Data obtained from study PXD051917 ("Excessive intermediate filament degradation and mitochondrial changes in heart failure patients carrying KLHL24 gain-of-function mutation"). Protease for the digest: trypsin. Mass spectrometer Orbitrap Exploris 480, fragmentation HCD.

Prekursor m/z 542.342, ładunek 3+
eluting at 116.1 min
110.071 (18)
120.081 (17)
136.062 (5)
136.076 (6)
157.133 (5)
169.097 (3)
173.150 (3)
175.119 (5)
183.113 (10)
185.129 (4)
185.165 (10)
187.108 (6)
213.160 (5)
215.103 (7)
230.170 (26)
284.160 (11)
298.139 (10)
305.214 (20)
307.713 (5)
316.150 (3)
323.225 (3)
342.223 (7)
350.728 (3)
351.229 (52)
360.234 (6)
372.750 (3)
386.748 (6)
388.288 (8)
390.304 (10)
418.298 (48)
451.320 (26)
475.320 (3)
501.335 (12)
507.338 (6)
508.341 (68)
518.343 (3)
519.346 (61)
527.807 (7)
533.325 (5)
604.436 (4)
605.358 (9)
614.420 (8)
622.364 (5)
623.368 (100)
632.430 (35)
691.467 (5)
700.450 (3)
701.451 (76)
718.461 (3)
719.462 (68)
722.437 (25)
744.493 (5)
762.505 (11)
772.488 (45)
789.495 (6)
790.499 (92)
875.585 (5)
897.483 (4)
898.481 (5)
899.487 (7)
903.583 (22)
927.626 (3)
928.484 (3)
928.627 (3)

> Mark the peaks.
y1 (451.320), y2 (508.341), y3 (623.368), y4 (722.437), b1 (418.298), b2 (519.346), b3 (632.430), b4 (719.462), b5 (790.499), b6 (903.583), y3-H2O (605.358), b2-H2O (501.335), b3-H2O (614.420), b4-H2O (701.451), b5-H2O (772.488), a1 (390.304), a3 (604.436), a4 (691.467), a5 (762.505), a6 (875.585), internal AL-CO (157.133), internal AL (185.129), internal LV-CO (185.165), internal VD-CO (187.108), internal LV (213.160), internal VD (215.103), whole tag (305.214)

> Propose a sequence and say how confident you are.
* [TMTpro]-LTLSALVDGK[TMTpro] (99%)

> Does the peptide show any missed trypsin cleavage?
No missed sites.

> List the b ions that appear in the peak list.
b1, b2, b3, b4, b5 and b6.

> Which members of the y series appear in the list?
y1, y2, y3 and y4.